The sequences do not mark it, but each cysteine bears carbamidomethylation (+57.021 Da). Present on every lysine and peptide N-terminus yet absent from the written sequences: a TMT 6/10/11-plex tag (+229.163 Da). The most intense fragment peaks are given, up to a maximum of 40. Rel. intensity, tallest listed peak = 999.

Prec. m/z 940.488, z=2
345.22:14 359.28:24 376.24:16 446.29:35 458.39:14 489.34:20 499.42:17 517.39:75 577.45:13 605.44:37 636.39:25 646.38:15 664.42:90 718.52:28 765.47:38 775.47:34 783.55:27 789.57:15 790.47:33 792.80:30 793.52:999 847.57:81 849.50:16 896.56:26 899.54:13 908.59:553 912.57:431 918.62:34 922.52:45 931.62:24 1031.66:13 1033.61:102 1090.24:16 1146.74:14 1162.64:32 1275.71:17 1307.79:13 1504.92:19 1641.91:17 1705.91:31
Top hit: DLFIEADLM[Oxidation]SPLDR - probable, 85%; alternatively anything else - outside chance, 15%
Modified residues: oxidation on M9
Molecular formula: C80[13C]4H135N18[15N]O27S
Matched intensity: 16%
Cleavages seen: 7 of 13
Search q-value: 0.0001
Marked peaks:
ion	m/z
y9^2	517.39
y10	1162.64
b2	458.39
b3	605.44
b4	718.52
b6	918.62
b8	1146.74
b13	1705.91
a3	577.45
b5 or y7	847.57
y9 or b7	1033.61
p-H2O^2	931.62

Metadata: Sample origin: Homo sapiens. Experimental condition: run type: fraction series; strain: Jurkat; material: cells; health: T-cell acute lymphoblastic leukemia cell line; time: 4 hours; tmt channels: vehicle (DMSO) x3, ALV1 1 µM, ALV2 1 µM; fraction: 14. Enzymatic digestion was performed using trypsin. The fragmentation method was CID, and the measurements were made on Orbitrap Fusion Lumos. Fragment m/z values are accurate only to about 0.5.